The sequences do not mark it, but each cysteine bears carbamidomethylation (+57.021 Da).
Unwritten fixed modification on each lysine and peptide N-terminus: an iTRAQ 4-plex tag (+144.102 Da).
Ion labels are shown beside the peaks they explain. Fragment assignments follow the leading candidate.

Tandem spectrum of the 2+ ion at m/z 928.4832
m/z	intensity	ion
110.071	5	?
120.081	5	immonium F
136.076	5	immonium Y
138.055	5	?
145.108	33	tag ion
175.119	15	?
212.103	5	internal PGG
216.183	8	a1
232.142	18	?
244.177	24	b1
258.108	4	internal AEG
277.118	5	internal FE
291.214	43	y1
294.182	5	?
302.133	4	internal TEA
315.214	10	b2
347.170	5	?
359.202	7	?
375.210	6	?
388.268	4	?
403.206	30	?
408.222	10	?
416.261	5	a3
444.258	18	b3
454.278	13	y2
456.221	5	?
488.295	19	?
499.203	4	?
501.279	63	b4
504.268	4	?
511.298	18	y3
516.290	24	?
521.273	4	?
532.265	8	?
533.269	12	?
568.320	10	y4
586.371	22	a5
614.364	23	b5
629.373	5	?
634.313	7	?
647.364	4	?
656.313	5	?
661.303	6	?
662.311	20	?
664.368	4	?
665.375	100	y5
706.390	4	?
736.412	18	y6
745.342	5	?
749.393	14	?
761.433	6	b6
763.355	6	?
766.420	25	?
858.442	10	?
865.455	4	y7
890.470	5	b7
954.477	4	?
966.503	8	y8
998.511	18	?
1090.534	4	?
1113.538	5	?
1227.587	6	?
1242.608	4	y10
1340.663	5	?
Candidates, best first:
1. VAEGIFETEAPGGYK [0.99]
Mods: only the fixed ones
Formula: C79[13C]6H130N18[15N]2O26
Precursor mass error: -4.8 ppm
Backbone bonds with an ion: 14 of 14
Source protein: Glyoxalase domain-containing protein 4 (Glod4, Q9CPV4)
Position in protein: 110-124
Organism: Mus musculus
Neutral mass: 1854.952 Da

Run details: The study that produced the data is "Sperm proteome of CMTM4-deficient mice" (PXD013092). In terms of species, the sample is from Mus musculus. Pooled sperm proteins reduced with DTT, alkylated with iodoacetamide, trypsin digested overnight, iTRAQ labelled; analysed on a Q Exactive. Experimental condition: material: sperm; itraq mix: Cmtm4 knockout and wild type. Protein cleavage by trypsin. Instrument of acquisition: Q Exactive.